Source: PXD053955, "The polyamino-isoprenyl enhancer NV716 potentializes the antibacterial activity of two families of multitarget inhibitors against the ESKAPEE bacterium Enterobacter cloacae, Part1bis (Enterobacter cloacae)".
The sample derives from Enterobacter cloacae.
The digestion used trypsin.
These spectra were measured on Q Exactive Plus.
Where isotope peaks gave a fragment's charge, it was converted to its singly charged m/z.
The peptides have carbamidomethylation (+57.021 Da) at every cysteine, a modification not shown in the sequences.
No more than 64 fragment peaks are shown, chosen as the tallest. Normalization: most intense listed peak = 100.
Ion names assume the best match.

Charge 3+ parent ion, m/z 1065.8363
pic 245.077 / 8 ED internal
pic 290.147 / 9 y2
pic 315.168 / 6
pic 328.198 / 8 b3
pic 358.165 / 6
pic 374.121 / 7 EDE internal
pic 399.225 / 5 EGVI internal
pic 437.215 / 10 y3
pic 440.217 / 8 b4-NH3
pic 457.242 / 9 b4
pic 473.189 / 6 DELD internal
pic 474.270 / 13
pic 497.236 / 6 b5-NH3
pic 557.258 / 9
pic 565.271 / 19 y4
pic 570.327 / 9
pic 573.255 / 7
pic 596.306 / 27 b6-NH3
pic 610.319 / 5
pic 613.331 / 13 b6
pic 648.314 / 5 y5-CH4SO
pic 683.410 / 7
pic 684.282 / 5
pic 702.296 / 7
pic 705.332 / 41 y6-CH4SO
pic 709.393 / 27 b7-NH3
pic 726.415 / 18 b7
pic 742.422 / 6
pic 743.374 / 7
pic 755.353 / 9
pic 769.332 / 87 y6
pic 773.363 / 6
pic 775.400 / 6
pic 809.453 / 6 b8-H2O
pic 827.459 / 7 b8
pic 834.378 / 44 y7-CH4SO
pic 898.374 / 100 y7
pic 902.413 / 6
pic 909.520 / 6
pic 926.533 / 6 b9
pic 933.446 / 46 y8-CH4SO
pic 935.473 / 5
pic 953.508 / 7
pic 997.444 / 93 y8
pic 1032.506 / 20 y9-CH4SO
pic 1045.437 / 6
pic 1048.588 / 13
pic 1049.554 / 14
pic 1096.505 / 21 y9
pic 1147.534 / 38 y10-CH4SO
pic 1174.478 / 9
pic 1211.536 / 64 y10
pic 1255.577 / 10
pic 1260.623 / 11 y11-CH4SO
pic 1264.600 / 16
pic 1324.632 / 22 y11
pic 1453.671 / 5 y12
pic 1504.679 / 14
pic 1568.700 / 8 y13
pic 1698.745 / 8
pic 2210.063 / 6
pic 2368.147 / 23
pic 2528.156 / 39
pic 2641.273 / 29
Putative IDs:
1. VGK(+43.01)EGVITVEDGTGLEDELDVVEGM(+15.99)QFDR [fair, 80%]
2. (+43.01)-VGKEGVITVEDGTGLEDELDVVEGM(+15.99)QFDR [speculative, 10%]
The site of the modification is ambiguous.
Precursor neutral mass: 3194.487 Da